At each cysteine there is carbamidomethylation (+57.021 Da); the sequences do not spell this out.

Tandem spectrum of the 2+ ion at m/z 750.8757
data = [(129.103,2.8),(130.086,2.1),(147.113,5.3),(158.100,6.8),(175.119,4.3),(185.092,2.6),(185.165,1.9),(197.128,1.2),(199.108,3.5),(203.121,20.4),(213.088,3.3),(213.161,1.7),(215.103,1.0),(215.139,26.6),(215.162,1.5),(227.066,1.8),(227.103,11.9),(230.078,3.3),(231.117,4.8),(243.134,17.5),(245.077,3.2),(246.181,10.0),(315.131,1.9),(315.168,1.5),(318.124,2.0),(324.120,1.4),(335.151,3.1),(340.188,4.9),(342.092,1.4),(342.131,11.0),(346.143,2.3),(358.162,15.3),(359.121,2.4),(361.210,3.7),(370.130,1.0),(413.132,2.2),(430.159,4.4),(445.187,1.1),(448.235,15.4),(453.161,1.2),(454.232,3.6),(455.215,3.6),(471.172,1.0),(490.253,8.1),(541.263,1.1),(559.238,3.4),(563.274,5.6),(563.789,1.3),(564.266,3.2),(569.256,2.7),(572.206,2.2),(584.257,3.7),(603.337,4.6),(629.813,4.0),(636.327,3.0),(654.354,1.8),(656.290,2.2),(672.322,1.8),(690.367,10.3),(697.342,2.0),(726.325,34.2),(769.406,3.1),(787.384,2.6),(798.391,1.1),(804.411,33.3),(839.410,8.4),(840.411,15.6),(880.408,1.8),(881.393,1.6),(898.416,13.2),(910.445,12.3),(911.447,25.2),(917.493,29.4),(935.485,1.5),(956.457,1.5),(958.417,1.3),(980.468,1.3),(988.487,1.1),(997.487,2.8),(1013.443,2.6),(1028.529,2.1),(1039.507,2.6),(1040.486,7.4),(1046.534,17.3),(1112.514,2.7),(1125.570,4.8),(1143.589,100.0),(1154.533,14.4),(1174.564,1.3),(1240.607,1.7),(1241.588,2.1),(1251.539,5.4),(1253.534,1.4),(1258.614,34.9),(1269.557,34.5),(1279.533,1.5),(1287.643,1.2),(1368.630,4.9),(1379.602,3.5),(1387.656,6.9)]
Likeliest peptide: IEDPEINSIEDVK, probability 0.99
Formula: C64H105N15O26; Share of listed intensity explained: 58%; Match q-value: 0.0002; Observed mass: 1499.737 Da; Residues whose order the peaks leave open: none
Fragment matches:
  147.11 y1
  246.18 y2
  361.21 y3
  490.25 y4
  603.34 y5
  690.37 y6
  804.41 y7
  917.49 y8
  1046.53 y9
  1143.59 y10
  1258.61 y11
  629.81 y11++
  1387.66 y12
  243.13 b2
  358.16 b3
  455.22 b4
  584.26 b5
  697.34 b6
  898.42 b8
  129.10 y1-H2O
  130.09 y1-NH3
  787.38 y7-NH3
  1028.53 y9-H2O
  1125.57 y10-H2O
  563.79 y10-NH3++
  1240.61 y11-H2O
  1241.59 y11-NH3
  880.41 b8-H2O
  881.39 b8-NH3
  215.14 a2
  185.09 internal DP-CO
  199.11 internal PE-CO
  213.09 internal DP
  215.10 internal DV
  227.07 internal ED-H2O
  227.10 internal PE
  245.08 internal ED
  315.17 internal INS
  324.12 internal EDP-H2O
  340.19 internal PEI
  342.13 internal EDP
  454.23 internal PEIN
  471.17 internal EDPE
  541.26 internal PEINS

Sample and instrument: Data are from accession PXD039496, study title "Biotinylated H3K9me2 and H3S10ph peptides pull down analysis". Species: Mus musculus. Sample details: strain: EGFP-SSC cell line; material: spermatogonial stem cell lysate; treatment: H3S10ph peptide bait; time: 48 h differentiation co-culture; extract: biotin-streptavidin peptide pull-down, on-bead digest. The sample was digested using trypsin. Run on Orbitrap Fusion Lumos. The software merged each recognised isotope cluster into one peak at charge 1.